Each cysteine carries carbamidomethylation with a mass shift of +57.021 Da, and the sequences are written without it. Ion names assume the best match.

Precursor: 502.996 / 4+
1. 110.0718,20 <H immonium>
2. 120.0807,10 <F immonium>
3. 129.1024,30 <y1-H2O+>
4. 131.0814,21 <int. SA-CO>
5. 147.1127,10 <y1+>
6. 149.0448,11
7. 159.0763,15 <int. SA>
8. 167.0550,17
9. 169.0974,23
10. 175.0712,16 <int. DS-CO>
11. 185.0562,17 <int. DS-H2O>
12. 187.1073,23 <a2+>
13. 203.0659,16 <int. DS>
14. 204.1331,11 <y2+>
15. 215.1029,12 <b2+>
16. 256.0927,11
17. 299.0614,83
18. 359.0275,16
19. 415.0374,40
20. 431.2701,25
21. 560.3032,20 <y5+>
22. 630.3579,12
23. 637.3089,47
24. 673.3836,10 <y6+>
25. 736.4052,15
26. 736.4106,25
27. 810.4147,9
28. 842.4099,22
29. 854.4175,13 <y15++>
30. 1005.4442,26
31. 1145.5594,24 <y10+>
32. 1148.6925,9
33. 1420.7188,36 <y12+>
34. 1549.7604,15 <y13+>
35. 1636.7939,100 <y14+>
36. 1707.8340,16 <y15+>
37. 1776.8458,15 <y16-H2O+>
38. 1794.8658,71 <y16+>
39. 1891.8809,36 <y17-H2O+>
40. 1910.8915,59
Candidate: VDSASEFKGYDHLELNGK, 99%
Calculated monoisotopic mass: 2007.9538 Da; Intensity explained: 55%; Bond coverage: 10 of 17; Precursor neutral mass: 2007.955 Da; Residues the ladder does not order: V1-D2, F7-K8, G9-H12, E14-N16

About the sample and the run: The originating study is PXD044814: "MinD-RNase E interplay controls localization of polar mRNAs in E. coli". Source organism: Escherichia coli. The sample was digested using trypsin. Measurements were performed with Q Exactive Plus as the instrument. Peaks come from MaxQuant's processed lists, in which most multiply charged fragments are given as 1+.